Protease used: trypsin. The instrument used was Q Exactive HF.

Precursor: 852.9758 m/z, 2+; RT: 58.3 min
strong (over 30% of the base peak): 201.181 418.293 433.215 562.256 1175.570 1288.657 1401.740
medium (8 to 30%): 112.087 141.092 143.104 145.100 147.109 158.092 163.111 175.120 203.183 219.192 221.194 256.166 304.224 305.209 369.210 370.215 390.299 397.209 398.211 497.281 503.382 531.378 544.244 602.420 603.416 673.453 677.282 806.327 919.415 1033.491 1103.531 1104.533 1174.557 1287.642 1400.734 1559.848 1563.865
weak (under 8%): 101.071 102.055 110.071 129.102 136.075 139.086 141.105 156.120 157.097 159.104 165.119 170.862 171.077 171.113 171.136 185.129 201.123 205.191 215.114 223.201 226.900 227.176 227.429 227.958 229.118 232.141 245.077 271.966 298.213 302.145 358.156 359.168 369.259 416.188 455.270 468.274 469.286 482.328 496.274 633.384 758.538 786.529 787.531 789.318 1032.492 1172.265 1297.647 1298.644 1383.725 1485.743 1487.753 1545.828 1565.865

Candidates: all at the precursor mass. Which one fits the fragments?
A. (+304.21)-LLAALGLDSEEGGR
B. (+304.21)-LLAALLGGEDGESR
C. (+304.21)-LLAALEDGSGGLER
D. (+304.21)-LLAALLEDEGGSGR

Option: D; peptide: (+304.21)-LLAALLEDEGGSGR.

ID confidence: very strong
Fragment matches: y1 = 175.120; y2 = 232.141; y5 = 433.215; y6 = 562.256; y7 = 677.282; y8 = 806.327; y9 = 919.415; y10 = 1032.492; y11 = 1103.531; y12 = 1174.557; y13 = 1287.642; b1 = 418.293; b2 = 531.378; b3 = 602.420; b4 = 673.453; b5 = 786.529; y1-NH3 = 158.092; y2-NH3 = 215.114; y3-NH3 = 302.145; y4-NH3 = 359.168; y5-NH3 = 416.188; y6-H2O = 544.244; a1 = 390.299; a2 = 503.382; a5 = 758.538; int LAA = 256.166; int ALL = 298.213; imm. E = 102.055; imm. R-NH3 = 112.087